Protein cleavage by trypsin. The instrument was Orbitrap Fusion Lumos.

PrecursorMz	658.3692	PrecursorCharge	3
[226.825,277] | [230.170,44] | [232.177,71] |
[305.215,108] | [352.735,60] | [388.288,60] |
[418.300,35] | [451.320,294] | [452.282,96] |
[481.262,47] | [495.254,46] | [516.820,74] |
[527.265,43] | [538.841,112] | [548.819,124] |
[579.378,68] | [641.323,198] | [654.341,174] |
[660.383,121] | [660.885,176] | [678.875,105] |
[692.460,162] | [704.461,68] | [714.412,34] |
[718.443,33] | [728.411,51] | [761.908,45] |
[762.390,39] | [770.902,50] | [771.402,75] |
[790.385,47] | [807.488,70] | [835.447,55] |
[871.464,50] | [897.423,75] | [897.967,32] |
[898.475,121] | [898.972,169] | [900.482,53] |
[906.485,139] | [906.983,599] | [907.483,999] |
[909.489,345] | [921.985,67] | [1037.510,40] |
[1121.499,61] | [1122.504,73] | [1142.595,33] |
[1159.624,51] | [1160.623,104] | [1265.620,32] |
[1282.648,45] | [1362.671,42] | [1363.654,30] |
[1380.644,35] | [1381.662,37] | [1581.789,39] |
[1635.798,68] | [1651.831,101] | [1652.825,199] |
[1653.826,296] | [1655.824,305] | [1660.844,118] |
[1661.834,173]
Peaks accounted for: {"451.32": "y1 +K[TMTpro]", "579.38": "y2 +Q", "692.46": "y3 +L", "807.49": "y4 +D", "538.84": "y6++ +RI", "660.38": "y8++ +QD", "452.28": "b1 +[TMTpro]-F", "654.34": "b3 +SD", "897.42": "b5 +QD", "527.27": "b6++ +R", "641.32": "b8++ +ID", "305.22": "intact tag", "660.89": "y8++ 13C"}
Rank 1: [TMTpro]-FSDQDRIDLQK[TMTpro]
Confidence in the match: 99%
Modifications: a TMTpro tag on the N-terminus and a TMTpro tag on K11 | Calculated mass: 1972.0875 Da | Precursor mass error: -0.9 ppm | Intensity explained: 22% | Cleavages seen: 8 of 10 | Measured neutral mass: 1972.086 Da